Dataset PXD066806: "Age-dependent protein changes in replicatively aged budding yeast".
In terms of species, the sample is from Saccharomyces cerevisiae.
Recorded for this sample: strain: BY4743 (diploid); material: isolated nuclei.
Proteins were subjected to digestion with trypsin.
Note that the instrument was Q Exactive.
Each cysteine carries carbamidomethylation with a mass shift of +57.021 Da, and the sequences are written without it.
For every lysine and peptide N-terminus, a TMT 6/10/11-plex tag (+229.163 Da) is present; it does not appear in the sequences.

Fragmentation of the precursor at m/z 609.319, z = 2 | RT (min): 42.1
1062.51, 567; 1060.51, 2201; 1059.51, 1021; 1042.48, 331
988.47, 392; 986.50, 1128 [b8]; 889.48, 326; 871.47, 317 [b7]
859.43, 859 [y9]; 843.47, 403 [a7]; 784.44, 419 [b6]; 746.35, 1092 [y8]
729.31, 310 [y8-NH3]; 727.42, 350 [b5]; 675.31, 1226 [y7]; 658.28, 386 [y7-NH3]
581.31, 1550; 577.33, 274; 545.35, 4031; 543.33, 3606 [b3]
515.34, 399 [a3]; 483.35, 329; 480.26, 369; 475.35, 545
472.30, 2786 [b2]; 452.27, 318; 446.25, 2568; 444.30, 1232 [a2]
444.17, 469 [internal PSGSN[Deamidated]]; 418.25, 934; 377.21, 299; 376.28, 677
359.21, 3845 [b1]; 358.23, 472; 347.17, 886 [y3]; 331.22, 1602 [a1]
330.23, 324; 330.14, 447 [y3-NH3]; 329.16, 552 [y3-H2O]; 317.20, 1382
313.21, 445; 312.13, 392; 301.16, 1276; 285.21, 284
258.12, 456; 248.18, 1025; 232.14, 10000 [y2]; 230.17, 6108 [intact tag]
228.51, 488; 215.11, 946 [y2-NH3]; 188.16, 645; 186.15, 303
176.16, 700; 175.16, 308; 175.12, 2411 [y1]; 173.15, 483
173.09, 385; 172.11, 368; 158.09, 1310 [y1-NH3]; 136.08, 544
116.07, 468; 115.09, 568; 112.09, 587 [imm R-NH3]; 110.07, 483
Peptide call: EIAPSGSN[Deamidated]GR, almost certain, 99%
Modifications: deamidation on N8
Formula: C47[13C]4H85N14[15N]O19
Calculated monoisotopic mass: 1216.6251 Da
Matched intensity: 60%
Cleavages seen: 8 of 9
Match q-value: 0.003
Source protein: Pyruvate dehydrogenase complex protein X component, mitochondrial (PDX1, P16451)
Protein positions: 191-200
Species: Saccharomyces cerevisiae
Neutral mass: 1216.623 Da